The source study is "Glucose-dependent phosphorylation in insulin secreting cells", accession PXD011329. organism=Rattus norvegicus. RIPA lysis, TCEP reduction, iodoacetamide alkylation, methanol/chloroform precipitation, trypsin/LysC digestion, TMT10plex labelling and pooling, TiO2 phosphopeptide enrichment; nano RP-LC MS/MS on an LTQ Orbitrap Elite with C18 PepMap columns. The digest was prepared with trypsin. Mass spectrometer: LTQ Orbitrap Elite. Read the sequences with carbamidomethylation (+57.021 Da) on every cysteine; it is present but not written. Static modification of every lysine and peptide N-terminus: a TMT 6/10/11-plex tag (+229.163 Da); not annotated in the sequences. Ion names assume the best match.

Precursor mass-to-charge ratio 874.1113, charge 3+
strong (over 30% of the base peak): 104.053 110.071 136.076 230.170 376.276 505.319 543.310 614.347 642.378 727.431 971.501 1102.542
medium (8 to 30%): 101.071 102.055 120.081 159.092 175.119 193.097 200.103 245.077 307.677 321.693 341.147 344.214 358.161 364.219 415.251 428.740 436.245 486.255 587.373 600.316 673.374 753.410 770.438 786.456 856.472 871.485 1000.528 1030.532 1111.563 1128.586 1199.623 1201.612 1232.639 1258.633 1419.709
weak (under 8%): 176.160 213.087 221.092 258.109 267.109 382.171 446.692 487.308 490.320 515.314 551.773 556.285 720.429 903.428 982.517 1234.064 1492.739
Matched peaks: y(1) +K at 376.28; y(2) +E at 505.32; y(3) +H at 642.38; y(3)²⁺ at 321.69; y(4) +Q at 770.44; y(5) +T at 871.49; y(5)²⁺ at 436.25; y(6) +E at 1000.53; y(7) +Q at 1128.59; y(8) +A at 1199.62; y(8)²⁺ at 600.32; y(10) +GY at 1419.71; b(1) +N at 344.21; b(2) +A at 415.25; b(3) +Q at 543.31; b(4) +A at 614.35; b(5) +I at 727.43; b(6) +E at 856.47; b(7) +D at 971.50; b(8) +M at 1102.54; b(9) +V at 1201.61; b(10) +G at 1258.63; b(12) +YA at 1492.74; y(2)-H2O at 487.31; y(4)-NH3 at 753.41; y(6)-H2O at 982.52; y(7)-NH3 at 1111.56; y(7)-NH3²⁺ at 556.29; a(3) at 515.31; internal GY-CO at 193.10; internal AQ at 200.10; internal GY at 221.09; internal ED at 245.08; internal QE at 258.11; internal HE at 267.11; internal IED at 358.16; Imm-Q at 101.07; Imm-E at 102.06; Imm-M at 104.05; Imm-H at 110.07; Imm-Y at 136.08; whole tag at 230.17
Best candidate: NAQAIEDMVGYAQETQHEK
Certainty: very strong
Mods: only the fixed ones
Precursor error: +4.4 ppm
Intensity explained: 82%
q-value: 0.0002
Source protein: 26S proteasome non-ATPase regulatory subunit 1 (Psmd1, G3V8B6)